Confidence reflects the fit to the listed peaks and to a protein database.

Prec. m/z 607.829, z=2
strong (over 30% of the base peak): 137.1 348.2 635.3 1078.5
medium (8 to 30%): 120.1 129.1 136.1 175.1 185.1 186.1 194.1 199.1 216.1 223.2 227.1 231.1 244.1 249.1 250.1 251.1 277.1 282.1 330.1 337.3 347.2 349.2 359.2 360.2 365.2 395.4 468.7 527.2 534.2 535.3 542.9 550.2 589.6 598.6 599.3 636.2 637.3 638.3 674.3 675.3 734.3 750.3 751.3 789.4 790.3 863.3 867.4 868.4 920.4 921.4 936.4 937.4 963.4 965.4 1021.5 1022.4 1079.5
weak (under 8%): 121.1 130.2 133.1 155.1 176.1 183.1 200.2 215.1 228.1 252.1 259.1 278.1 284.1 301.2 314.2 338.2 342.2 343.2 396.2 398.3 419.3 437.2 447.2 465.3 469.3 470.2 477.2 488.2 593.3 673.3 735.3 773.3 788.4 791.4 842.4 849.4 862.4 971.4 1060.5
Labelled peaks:
  185.1 y1
  348.2 y2
  550.2 y4
  637.3 y5
  750.3 y6
  863.3 y7
  920.4 y8
  1021.5 y9
  1078.5 y10
  194.1 b2
  465.3 b5
  867.4 b9
  330.1 y2-H2O
  1060.5 y10-H2O
  277.1 b3-H2O
  447.2 b5-H2O
  734.3 b8-H2O
  849.4 b9-H2O
  136.1 imm. Y
  638.3 y5 13C
  751.3 y6 13C
  868.4 b9 13C
  921.4 y8 13C
  1022.4 y9 13C
  1079.5 y10 13C
Possible peptides:
- K[Label:13C(6)15N(2)]GTGLLSSDYR[Label:13C(6)15N(4)] | very high, 99%
Formula: C39[13C]12H85N9[15N]6O18
Matched intensity: 35%
Cleavages seen: 9 of 10
Neutral mass: 1213.643 Da
Residues whose order the peaks leave open: S8-D9

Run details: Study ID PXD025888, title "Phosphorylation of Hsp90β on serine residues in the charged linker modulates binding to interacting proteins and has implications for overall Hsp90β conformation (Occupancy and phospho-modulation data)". Biological source: Homo sapiens. For these measurements the instrument was Orbitrap Fusion. Expect fragment mass errors of up to 0.5 m/z.